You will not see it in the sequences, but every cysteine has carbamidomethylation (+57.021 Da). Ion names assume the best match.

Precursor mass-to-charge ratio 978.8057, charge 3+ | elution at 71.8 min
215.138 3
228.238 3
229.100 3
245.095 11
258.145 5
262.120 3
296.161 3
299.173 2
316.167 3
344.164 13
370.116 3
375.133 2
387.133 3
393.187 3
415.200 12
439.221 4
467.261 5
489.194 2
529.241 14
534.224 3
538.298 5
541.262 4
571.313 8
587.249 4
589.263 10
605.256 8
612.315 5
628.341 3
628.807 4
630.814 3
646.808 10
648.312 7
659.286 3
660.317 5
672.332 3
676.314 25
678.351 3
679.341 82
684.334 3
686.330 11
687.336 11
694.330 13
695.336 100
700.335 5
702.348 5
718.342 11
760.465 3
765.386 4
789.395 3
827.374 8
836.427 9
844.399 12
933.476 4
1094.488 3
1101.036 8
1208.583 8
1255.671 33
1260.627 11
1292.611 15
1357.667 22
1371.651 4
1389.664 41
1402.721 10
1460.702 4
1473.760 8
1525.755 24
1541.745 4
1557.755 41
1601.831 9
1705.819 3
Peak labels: 393.187 is y2, 678.351 is y5, 765.386 is y6, 836.427 is y7, 1292.611 is y11, 646.808 is y11++, 1389.664 is y12, 695.336 is y12++, 1460.702 is y13, 1557.755 is y14, 534.224 is b5, 605.256 is b6, 718.342 is b7, 1371.651 is y12-H2O, 686.330 is y12-H2O++, 844.399 is y15-NH3++, 541.262 is b6-CH4SO, 587.249 is b6-H2O, 700.335 is b7-H2O, 296.161 is PPT internal, 316.167 is FPA internal, 660.317 is PMVANF internal
First choice: GM(+15.99)DTLALPMVANFPAPPTEEASTAIW(+31.99)R
Match confidence: 35%
Alternative assignments: none

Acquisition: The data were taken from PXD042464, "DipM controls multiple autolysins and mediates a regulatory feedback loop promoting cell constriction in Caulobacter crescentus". The sample was prepared from Caulobacter vibrioides. The sample: strain: NA1000 derivative; material: cells; extract: anti-FLAG co-immunoprecipitation after formaldehyde crosslinking. Cleavage enzyme: trypsin. Recorded with HCD fragmentation (instrument: Q Exactive Plus).